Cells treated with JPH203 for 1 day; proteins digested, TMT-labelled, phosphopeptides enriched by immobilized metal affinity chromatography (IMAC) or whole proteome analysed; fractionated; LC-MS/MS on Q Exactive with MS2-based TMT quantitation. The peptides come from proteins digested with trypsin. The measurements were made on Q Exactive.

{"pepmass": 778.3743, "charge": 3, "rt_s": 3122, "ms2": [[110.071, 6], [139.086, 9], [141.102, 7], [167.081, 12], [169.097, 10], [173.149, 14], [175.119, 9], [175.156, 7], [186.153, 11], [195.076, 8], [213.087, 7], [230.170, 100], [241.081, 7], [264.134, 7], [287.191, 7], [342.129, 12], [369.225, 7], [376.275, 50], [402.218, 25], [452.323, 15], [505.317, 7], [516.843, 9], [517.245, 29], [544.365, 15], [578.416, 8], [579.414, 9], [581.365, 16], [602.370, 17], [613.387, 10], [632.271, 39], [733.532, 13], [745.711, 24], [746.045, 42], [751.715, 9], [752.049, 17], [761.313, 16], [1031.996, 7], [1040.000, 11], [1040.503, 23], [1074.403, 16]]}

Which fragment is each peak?
| m/z | ion |
|---|---|
| 376.275 | y1 +K(tmt) |
| 733.532 | y2 +K(tmt) |
| 452.323 | y4^2 +AV |
| 516.843 | y5^2 +E |
| 581.365 | y6^2 +E |
| 287.191 | b1 +(tmt)-G |
| 402.218 | b2 +D |
| 517.245 | b3 +D |
| 632.271 | b4 +D |
| 761.313 | b5 +E |
| 1074.403 | b8-H3PO4 |
| 745.711 | parent-H3PO4^3 |
| 230.170 | whole tag |
| 746.045 | parent-H3PO4^3 13C |

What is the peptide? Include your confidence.
#1 (tmt)-GDDDEES(ph)DEEAVK(tmt)K(tmt) - 99%

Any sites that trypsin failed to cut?
1, located after K13.

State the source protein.
U4/U6 small nuclear ribonucleoprotein Prp3 (PRPF3, O43395), residues 613 to 626.

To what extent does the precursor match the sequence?
Theoretical m/z = 778.3715, thus error = +3.5 ppm.